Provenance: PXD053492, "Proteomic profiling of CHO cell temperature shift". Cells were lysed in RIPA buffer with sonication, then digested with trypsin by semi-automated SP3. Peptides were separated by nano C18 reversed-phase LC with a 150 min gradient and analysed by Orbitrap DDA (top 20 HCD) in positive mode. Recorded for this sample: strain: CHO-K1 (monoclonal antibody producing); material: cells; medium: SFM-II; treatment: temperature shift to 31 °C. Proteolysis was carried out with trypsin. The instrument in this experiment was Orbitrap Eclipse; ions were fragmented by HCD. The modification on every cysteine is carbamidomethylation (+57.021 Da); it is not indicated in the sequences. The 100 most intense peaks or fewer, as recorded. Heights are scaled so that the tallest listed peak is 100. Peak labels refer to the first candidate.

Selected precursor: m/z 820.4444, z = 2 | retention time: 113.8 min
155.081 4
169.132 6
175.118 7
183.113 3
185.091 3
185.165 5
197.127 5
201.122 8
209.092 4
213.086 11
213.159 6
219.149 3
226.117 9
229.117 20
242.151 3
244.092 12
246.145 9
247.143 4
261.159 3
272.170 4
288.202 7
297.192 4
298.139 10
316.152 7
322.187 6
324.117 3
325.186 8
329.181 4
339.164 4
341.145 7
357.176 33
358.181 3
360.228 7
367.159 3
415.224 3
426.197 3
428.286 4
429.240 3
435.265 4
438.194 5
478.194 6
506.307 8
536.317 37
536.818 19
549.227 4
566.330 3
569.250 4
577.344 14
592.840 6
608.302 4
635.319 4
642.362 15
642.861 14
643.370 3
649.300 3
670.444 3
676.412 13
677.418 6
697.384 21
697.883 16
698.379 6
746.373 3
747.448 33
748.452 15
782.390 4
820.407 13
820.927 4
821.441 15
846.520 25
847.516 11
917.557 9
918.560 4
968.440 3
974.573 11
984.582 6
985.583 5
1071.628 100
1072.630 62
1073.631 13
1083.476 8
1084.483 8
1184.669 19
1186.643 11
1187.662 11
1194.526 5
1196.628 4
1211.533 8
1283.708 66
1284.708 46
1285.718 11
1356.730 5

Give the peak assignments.
175.12 is y1; 322.19 is y2; 435.27 is y3; 506.31 is y4; 577.34 is y5; 676.41 is y6; 747.45 is y7; 846.52 is y8; 917.56 is y9; 974.57 is y10; 1071.63 is y11; 536.32 is y11^2; 1283.71 is y13; 642.36 is y13^2; 229.12 is b2; 357.18 is b3; 569.25 is b5; 697.38 is y14-H2O^2; 339.16 is b3-H2O; 201.12 is a2; 329.18 is a3; 155.08 is int(PG); 185.09 is int(PD-CO); 213.09 is int(PD); 226.12 is int(QP); 242.15 is int(AVA); 244.09 is int(DQ); 261.16 is int(IF); 325.19 is int(PGAV); 341.15 is int(DQP); 367.16 is int(PDPG); 438.19 is int(QPDP); 358.18 is b3 iso1; 536.82 is y11^2 iso1; 642.86 is y13^2 iso1; 677.42 is y6 iso1; 697.88 is y14-H2O^2 iso1; 698.38 is y14-H2O^2 iso2; 748.45 is y7 iso1; 847.52 is y8 iso1; 918.56 is y9 iso1; 1072.63 is y11 iso1; 1073.63 is y11 iso2; 1284.71 is y13 iso1; 1285.72 is y13 iso2

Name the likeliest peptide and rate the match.
1. LDQPDPGAVAVAAIFR: 0.99

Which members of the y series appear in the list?
y1, y2, y3, y4, y5, y6, y7, y8, y9, y10, y11 and y13.